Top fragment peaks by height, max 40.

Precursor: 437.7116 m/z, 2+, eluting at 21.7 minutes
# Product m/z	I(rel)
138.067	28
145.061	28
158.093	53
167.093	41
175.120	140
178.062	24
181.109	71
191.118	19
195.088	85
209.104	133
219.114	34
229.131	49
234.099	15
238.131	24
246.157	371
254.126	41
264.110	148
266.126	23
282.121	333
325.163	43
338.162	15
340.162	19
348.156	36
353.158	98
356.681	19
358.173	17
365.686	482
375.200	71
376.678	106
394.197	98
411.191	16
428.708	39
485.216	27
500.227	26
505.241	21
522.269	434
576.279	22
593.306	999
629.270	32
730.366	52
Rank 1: SGHM(+15.99)TVAR
Posterior probability: 65%
Could also be: none of these 35%
Neutral mass: 873.409 Da
Annotation:
145.061,b2
158.093,y1-NH3
167.093,internal GH-CO
175.120,y1
195.088,internal GH
229.131,y2-NH3
246.157,y2
254.126,a3
264.110,b3-H2O
282.121,b3
348.156,internal M(+15.99)TV
356.681,y6-H2O++
365.686,y6++
394.197,y7++
428.708,precursor-H2O++
485.216,internal HM(+15.99)TV
576.279,y5-NH3
593.306,y5
629.270,b6
730.366,y6

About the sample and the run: Taxonomy: Arabidopsis thaliana. Recorded for this sample: strain: Col-0; material: seedlings, 7-day-old; extract: streptavidin pull-down of biotinylated proteins, on-bead trypsin digest. Enzyme: trypsin. Acquired on Orbitrap Exploris 480 with HCD.